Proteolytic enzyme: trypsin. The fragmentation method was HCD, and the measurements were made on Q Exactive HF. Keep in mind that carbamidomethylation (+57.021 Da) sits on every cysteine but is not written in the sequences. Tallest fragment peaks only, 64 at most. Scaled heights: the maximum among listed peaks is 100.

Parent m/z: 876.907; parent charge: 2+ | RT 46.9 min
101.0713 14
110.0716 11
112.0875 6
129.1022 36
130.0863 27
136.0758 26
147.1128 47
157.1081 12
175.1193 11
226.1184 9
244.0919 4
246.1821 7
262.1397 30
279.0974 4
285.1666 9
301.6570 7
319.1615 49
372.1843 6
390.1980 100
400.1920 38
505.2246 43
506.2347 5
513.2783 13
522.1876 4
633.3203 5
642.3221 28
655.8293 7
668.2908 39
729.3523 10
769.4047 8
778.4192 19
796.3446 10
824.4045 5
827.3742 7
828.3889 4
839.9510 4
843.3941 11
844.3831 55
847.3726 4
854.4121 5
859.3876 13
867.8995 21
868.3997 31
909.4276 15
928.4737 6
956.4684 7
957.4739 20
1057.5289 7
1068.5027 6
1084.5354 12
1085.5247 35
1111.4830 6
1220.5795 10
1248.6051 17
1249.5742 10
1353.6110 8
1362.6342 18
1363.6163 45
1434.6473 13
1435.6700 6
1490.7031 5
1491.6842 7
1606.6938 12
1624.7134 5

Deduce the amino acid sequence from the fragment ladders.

The precursor sits at m/z 876.907 with charge 2+, so the neutral mass is 1751.799 Da.

y series, C-terminal end first, starting from the mass of water plus a proton (19.018):
y1 147.1128: +128.0950 = K
y2 262.1397: +115.0269 = D
y3 319.1615: +57.0218 = G
y4 390.1980: +71.0365 = A
y5 505.2246: +115.0266 = D
y6 668.2908: +163.0662 = Y
y7 796.3446: +128.0538 = Q
y8 909.4276: +113.0830 = L/I
y10 1111.4830: +202.0554 = possibly D + S (order not shown)
y12 1353.6110: +242.1280 = possibly E + L/I, or K + N (order not shown)
The gap from the last y ion to the whole peptide (MH+) is 399.20, which corresponds to residues not identified by this step

Here is the b series, read from the N-terminus and starting from a proton (1.007):
b2 285.1666: +284.1593 = possibly Q + R (order not shown)
b3 400.1920: +115.0254 = D
b4 513.2783: +113.0863 = L/I
b5 642.3221: +129.0438 = E
b6 729.3523: +87.0302 = S
b7 844.3831: +115.0308 = perhaps D
b8 957.4739: +113.0908 = L/I
b9 1085.5247: +128.0508 = Q
b10 1248.6051: +163.0804 = Y
b11 1363.6163: +115.0112 = D
b12 1434.6473: +71.0310 = A
b13 1491.6842: +57.0369 = G
b14 1606.6938: +115.0096 = D
Delta mass, final b ion to full peptide (MH+ minus water): 128.10 = K

Result: <284.1593>DLES<115.0308>LQYDAGDK, incomplete where a mass is shown. L stands for leucine or isoleucine, which have the same mass.

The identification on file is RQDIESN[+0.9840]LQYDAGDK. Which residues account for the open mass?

Gap 284.1593 -> RQ (284.160)
Gap 115.0308 -> N[+0.9840] (115.027)
Peptide mass: 1751.796 Da (calculated).

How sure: 99%
Annotated peaks: 101.0713 is immonium Q; 112.0875 is immonium R-17; 129.1022 is y1-18; 130.0863 is y1-17; 136.0758 is immonium Y; 147.1128 is y1; 244.0919 is internal QD; 262.1397 is y2; 279.0974 is internal YD; 285.1666 is b2; 319.1615 is y3; 372.1843 is y4-18; 390.1980 is y4; 400.1920 is b3; 505.2246 is y5; 513.2783 is b4; 642.3221 is b5; 668.2908 is y6; 729.3523 is b6; 796.3446 is y7; 844.3831 is b7; 867.8995 is prec-18^2; 868.3997 is prec-17^2; 909.4276 is y8; 957.4739 is b8; 1057.5289 is a9; 1068.5027 is b9-17; 1085.5247 is b9; 1111.4830 is y10; 1248.6051 is b10; 1353.6110 is y12; 1363.6163 is b11; 1434.6473 is b12; 1491.6842 is b13; 1606.6938 is b14